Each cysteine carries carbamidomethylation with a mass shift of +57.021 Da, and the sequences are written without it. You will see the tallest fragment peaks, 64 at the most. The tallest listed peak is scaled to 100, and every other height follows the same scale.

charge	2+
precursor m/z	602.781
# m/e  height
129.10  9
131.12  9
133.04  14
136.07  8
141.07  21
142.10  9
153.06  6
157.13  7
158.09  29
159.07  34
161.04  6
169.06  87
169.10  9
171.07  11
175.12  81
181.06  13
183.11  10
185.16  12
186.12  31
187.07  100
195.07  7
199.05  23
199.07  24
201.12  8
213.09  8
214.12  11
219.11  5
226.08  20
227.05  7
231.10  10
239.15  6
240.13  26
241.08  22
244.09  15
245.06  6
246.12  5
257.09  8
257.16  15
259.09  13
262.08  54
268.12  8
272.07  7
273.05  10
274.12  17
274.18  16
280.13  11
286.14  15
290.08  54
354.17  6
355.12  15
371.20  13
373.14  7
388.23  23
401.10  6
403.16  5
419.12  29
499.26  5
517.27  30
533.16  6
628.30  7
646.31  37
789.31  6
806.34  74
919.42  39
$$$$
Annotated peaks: 175.12 y1 +R | 274.18 y2 +V | 388.23 y3 +N | 517.27 y4 +E | 646.31 y5 +E | 806.34 y6 +C | 919.42 y7 +L | 187.07 b2 +EG | 286.14 b3 +V | 158.09 y1-NH3 | 257.16 y2-NH3 | 371.20 y3-NH3 | 499.26 y4-H2O | 628.30 y5-H2O | 789.31 y6-NH3 | 169.06 b2-H2O | 268.12 b3-H2O | 159.07 a2 | 186.12 internal NV-CO | 214.12 internal NV | 226.08 internal EN-H2O | 231.10 internal EE-CO | 241.08 internal EE-H2O | 244.09 internal EN | 246.12 internal LC-CO | 259.09 internal EE | 262.08 internal CE-CO | 272.07 internal CE-H2O | 274.12 internal LC | 290.08 internal CE | 403.16 internal LCE | 419.12 internal CEE | 533.16 internal CEEN | 133.04 immonium C(cam)
Best hit: EGVLCEENVR
Est. probability: 99%
Taxon: Mytilus galloprovincialis; Residues the ladder does not order: E1-G2

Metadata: Taxon: Mytilus galloprovincialis. Sample conditions: material: digestive gland. Digested with trypsin. Measurements were performed with LTQ Orbitrap Velos as the instrument.